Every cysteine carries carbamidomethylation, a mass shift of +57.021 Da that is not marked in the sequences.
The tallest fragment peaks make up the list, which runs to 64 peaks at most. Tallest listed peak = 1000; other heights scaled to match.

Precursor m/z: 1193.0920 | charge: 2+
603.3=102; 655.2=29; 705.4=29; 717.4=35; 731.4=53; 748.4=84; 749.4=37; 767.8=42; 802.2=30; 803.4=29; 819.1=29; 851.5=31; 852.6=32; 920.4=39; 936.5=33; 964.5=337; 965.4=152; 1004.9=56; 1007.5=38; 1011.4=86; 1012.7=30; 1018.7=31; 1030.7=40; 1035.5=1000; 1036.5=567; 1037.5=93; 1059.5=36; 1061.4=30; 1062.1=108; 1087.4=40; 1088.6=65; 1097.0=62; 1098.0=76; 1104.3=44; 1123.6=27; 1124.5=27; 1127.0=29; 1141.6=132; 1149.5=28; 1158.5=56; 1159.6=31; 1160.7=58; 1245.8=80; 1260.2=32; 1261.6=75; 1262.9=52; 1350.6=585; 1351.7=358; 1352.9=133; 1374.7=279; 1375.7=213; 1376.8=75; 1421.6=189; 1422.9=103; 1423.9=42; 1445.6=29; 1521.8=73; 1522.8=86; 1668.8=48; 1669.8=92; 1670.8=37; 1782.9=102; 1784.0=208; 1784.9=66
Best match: DVGFERFLAPEIFFNPEIASS (0.99)
Mods: none; Molecular formula: C112H161N25O33; Theoretical neutral mass: 2384.1689 Da; Precursor mass error: +0.2 ppm; Cleavages seen: 8 of 20; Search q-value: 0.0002; Protein: Actin-related protein 3 (act2, P32390); Protein positions: 281-301; Neutral mass: 2384.169 Da
Explained peaks: 603.3 y6, 717.4 y7, 851.5 b7, 936.5 a8, 964.5 b8, 965.4 b8 iso1, 1007.5 a9, 1011.4 y9, 1035.5 b9, 1036.5 b9 iso1, 1261.6 b11, 1350.6 y12, 1351.7 y12 iso1, 1374.7 b12, 1375.7 b12 iso1, 1421.6 y13, 1521.8 b13, 1522.8 b13 iso1, 1668.8 b14, 1782.9 b15

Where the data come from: Source species: Schizosaccharomyces pombe OY26. Enzyme used for proteolysis: Asp-N. Instrument: LTQ Orbitrap Elite, CID. Fragment masses are of low resolution, good to about 0.5 m/z.